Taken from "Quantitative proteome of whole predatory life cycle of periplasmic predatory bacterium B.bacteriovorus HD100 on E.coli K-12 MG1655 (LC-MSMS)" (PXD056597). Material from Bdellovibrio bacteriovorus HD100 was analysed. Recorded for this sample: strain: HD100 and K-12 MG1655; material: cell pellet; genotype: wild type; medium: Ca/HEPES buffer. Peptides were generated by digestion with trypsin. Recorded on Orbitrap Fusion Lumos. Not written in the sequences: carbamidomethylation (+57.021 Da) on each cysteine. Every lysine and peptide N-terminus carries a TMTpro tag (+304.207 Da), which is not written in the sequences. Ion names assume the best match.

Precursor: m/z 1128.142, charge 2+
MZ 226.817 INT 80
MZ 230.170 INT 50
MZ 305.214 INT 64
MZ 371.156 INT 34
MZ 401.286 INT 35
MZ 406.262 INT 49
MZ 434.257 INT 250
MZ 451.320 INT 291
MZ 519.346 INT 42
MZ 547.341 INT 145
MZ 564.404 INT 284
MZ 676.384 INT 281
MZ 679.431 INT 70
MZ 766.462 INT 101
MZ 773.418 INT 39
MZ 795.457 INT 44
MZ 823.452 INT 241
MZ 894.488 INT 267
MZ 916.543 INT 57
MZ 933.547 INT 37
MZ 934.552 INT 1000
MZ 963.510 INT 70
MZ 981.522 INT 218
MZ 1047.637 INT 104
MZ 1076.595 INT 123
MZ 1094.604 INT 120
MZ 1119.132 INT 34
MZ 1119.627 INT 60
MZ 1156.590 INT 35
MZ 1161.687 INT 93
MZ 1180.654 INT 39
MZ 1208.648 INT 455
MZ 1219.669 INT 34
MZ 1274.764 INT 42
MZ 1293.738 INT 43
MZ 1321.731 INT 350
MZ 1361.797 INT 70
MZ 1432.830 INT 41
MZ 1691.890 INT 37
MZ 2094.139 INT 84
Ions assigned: 305.21 tag ion, 371.16 int PASD, 406.26 a1, 434.26 b1, 451.32 y1, 519.35 a2, 547.34 b2, 564.40 y2, 676.38 b3, 679.43 y3, 766.46 y4, 795.46 a4, 823.45 b4, 894.49 b5, 916.54 y6-H2O, 934.55 y6, 963.51 b6-H2O, 981.52 b6, 1047.64 y7, 1076.60 b7-H2O, 1094.60 b7, 1119.13 parent-H2O++, 1119.63 parent-NH3++, 1161.69 y8, 1180.65 a8, 1208.65 b8, 1274.76 y9, 1293.74 a9, 1321.73 b9, 1361.80 y10, 1432.83 y11, 1691.89 b13
Call: EIEFASLNIPASDIK
Match confidence: firm, 99%
Competing matches: none found
Monoisotopic mass: 2254.2706 Da
Intensity explained: 93%
Cleavages seen: 13 of 14
Protein match: Electron transfer flavoprotein subunit beta (etfB, Q6MRQ2)
Observed mass: 2254.269 Da
Stretches of unproven order: P10-A11